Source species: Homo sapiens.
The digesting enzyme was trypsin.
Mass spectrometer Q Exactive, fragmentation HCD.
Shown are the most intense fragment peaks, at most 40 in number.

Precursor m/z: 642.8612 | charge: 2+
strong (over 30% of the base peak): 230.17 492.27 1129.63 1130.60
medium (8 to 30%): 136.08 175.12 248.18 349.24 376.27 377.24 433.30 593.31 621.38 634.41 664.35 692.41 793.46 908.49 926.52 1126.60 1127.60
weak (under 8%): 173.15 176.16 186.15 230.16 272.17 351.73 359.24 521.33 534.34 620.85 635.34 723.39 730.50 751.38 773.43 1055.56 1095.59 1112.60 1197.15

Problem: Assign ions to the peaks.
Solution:
376.27	y1
433.30	y2
534.34	y3
621.38	y4
692.41	y5
793.46	y6
908.49	y7
377.24	b1
492.27	b2
593.31	b3
664.35	b4
751.38	b5
349.24	a1
230.17	cleaved tag

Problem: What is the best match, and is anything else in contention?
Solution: [+229.1629]-FDTASTGK[+229.1629], 0.99

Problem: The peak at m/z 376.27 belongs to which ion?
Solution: The peak at m/z 376.27 comes from y1, that is, the last residue (K), charge 1+.

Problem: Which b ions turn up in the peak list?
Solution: b1, b2, b3, b4 and b5.